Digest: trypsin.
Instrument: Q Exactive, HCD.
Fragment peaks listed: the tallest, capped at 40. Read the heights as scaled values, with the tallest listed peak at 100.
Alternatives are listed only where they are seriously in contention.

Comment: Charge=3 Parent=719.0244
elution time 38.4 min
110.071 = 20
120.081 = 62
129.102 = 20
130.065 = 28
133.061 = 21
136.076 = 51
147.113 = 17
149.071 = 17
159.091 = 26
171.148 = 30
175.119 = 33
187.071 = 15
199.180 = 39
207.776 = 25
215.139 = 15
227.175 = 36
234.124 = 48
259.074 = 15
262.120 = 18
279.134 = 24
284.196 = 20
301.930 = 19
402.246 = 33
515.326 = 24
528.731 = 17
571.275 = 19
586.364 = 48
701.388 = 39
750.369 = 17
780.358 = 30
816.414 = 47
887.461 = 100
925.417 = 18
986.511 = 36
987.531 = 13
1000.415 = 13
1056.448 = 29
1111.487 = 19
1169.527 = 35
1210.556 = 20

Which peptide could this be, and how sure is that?
#1 NFSNNHGVEGLVADDAIVQR [0.99]

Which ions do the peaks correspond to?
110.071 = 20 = Imm-H
120.081 = 62 = Imm-F
129.102 = 20 = ?
130.065 = 28 = ?
133.061 = 21 = ?
136.076 = 51 = ?
147.113 = 17 = ?
149.071 = 17 = ?
159.091 = 26 = ?
171.148 = 30 = ?
175.119 = 33 = y1
187.071 = 15 = int EG
199.180 = 39 = ?
207.776 = 25 = ?
215.139 = 15 = ?
227.175 = 36 = ?
234.124 = 48 = a2
259.074 = 15 = ?
262.120 = 18 = b2
279.134 = 24 = ?
284.196 = 20 = int LVA
301.930 = 19 = ?
402.246 = 33 = y3
515.326 = 24 = y4
528.731 = 17 = b10++
571.275 = 19 = ?
586.364 = 48 = y5
701.388 = 39 = y6
750.369 = 17 = ?
780.358 = 30 = ?
816.414 = 47 = y7
887.461 = 100 = y8
925.417 = 18 = ?
986.511 = 36 = y9
987.531 = 13 = ?
1000.415 = 13 = ?
1056.448 = 29 = b10
1111.487 = 19 = ?
1169.527 = 35 = b11
1210.556 = 20 = ?

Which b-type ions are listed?
b2, b10 and b11.

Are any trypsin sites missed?
None.

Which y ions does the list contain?
y1, y3, y4, y5, y6, y7, y8 and y9.